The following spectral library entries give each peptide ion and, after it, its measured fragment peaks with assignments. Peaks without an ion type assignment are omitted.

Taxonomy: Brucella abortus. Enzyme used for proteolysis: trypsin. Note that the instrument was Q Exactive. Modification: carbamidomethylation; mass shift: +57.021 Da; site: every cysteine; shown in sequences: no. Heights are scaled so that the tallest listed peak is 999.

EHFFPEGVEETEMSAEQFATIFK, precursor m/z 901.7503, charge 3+
147.113 409 y(1)
267.110 356 b(2)
294.181 574 y(2)
414.180 423 b(3)
508.312 925 y(4)
726.415 353 y(6)
943.437 352 b(8)
983.521 523 y(8)
1054.552 568 y(9)
1072.481 320 b(9)
1073.486 351 b(9) M+1
1141.595 999 y(10)
Conf.: almost certain, 99%

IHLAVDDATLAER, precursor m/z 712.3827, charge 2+
175.119 95 y(1)
223.156 230 a(2)
251.151 935 b(2)
322.188 37 internal HLA
346.224 48 b(3)-H2O
364.235 376 b(3)
421.259 32 internal HLAV
435.272 103 b(4)
488.285 10 y(4)
506.343 17 a(5)
534.341 32 b(5)
589.335 15 y(5)
646.841 34 y(12)-H2O^2
655.839 173 y(12)^2
660.371 211 y(6)
775.398 151 y(7)
890.424 249 y(8)
989.492 300 y(9)
1042.514 17 y(10)-H2O
1060.530 759 y(10)
1155.610 17 y(11)-H2O
1173.615 999 y(11)
Conf.: almost certain, 99%